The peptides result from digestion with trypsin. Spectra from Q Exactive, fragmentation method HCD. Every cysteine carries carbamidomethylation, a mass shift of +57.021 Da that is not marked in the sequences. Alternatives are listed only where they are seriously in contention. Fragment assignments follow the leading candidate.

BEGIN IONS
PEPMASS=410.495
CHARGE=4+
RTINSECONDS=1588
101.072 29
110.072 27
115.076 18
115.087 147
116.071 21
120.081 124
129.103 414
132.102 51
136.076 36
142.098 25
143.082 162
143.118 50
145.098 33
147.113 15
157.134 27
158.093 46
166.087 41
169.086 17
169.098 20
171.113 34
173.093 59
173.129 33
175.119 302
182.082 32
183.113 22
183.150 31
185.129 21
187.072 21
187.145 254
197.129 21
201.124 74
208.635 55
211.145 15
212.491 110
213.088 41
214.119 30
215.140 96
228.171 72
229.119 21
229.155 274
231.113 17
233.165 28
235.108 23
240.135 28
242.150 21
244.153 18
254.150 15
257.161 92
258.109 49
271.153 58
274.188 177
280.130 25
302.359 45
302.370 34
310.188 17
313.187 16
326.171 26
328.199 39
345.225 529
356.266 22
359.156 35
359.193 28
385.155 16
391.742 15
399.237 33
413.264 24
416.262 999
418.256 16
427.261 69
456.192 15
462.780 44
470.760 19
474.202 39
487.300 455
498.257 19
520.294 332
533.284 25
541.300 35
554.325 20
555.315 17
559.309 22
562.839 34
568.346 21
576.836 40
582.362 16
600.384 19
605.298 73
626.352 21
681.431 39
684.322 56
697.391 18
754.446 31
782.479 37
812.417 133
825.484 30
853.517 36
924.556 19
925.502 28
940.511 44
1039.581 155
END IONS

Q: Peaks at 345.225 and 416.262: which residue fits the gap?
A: Gap: 71.037 | Match: alanine (A) | Residue mass: 71.037

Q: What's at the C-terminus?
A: R = arginine.

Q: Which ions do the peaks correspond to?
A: [(115.087, "AA-CO internal"), (143.082, "AA internal"), (143.118, "AV-CO internal"), (145.098, "TA-CO internal"), (157.134, "LA-CO internal"), (158.093, "y1-NH3"), (171.113, "AV internal"), (173.093, "TA internal"), (175.119, "y1"), (185.129, "LA internal"), (187.072, "AD internal"), (187.145, "LT-CO internal"), (197.129, "LT-H2O internal"), (201.124, "DL-CO internal"), (208.635, "y4++"), (211.145, "b2-NH3"), (213.088, "PD internal"), (214.119, "AAA internal"), (215.140, "LT internal"), (228.171, "b2"), (229.119, "DL internal"), (242.150, "AAV internal"), (244.153, "y5++"), (257.161, "y2-NH3"), (258.109, "AAD internal"), (274.188, "y2"), (313.187, "AAAV internal"), (326.171, "PDL internal"), (328.199, "y3-NH3"), (345.225, "y3"), (356.266, "b3"), (359.156, "TAAD internal"), (391.742, "b7++"), (399.237, "y4-NH3"), (416.262, "y4"), (418.256, "b8-H2O++"), (427.261, "b8++"), (462.780, "b9++"), (470.760, "y10-H2O++"), (487.300, "y5"), (498.257, "PDLTA internal"), (520.294, "b10++"), (568.346, "b5"), (576.836, "b11++"), (600.384, "y6"), (681.431, "b6"), (782.479, "b7"), (853.517, "b8"), (924.556, "b9"), (1039.581, "b10")]

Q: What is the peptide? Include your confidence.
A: VKKPDLTAADLAAAVR
Estimated confidence: highly likely
Next best: nothing close